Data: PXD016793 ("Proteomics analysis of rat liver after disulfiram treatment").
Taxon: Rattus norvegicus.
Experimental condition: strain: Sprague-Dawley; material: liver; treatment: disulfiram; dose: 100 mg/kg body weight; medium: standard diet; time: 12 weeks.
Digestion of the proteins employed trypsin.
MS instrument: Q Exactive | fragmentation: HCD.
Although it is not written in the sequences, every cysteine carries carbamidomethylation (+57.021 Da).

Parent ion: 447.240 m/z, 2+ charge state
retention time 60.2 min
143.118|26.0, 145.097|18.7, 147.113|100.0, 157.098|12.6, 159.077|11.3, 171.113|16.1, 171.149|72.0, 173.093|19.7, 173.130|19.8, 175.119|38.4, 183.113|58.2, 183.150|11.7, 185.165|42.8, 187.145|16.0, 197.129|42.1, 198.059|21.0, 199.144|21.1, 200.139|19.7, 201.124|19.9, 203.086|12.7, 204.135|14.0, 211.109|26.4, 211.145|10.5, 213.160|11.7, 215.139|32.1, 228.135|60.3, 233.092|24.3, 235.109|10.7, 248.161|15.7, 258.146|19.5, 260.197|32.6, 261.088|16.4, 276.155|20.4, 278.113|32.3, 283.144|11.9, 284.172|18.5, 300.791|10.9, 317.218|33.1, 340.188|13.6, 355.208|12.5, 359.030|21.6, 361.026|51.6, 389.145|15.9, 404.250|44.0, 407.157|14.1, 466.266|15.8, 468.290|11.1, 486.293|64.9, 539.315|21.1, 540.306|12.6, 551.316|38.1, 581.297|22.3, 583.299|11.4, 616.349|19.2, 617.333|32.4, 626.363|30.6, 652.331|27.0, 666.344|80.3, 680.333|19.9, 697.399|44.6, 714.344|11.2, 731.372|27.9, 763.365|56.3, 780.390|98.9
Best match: LNDFSGIK
Confidence in the match: firm, 99%
Elemental formula: C40H64N10O13
Monoisotopic mass: 892.4654 Da
Matched intensity: 34%
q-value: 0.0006
Neutral mass: 892.465 Da
Peak assignments: 147.113 = y1, 200.139 = a2, 211.109 = b2-17, 228.135 = b2, 258.146 = int(SGI), 260.197 = y2, 317.218 = y3, 404.250 = y4, 407.157 = int(DFSG), 551.316 = y5, 666.344 = y6, 763.365 = y7-17, 780.390 = y7